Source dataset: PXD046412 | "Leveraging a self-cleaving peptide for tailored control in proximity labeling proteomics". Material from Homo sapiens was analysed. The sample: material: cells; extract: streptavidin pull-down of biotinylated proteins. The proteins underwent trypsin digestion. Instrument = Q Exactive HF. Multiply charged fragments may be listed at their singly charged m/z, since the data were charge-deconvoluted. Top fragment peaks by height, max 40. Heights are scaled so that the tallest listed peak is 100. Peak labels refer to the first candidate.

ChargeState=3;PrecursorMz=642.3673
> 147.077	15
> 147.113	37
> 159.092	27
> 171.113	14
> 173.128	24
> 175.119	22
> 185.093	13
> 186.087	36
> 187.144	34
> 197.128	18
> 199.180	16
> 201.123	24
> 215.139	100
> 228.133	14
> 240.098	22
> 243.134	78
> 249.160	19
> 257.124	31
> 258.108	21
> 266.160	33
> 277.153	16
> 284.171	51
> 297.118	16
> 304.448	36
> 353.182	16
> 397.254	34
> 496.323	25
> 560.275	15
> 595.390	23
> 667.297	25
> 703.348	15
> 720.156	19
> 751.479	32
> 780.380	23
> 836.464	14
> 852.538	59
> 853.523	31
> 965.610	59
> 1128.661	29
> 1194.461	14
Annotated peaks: 147.113 y1, 186.087 internal AN, 215.139 a2, 243.134 b2, 249.160 internal LY-28, 257.124 internal ANA, 266.160 y2-18, 277.153 internal LY, 284.171 y2, 397.254 y3, 496.323 y4, 595.390 y5, 667.297 b7-17, 751.479 y7, 780.380 b8-17, 852.538 y8, 965.610 y9, 1128.661 y10
Candidates, best first:
1. IEANAGQLYLTGVVVLHK [0.99]
Molecular formula: C88H145N23O25 | Precursor mass error: +1.0 ppm | Share of listed intensity explained: 62% | Backbone bonds with an ion: 10 of 17 | Protein: U4/U6 small nuclear ribonucleoprotein Prp3 (PRPF3, O43395) | Location: 560-577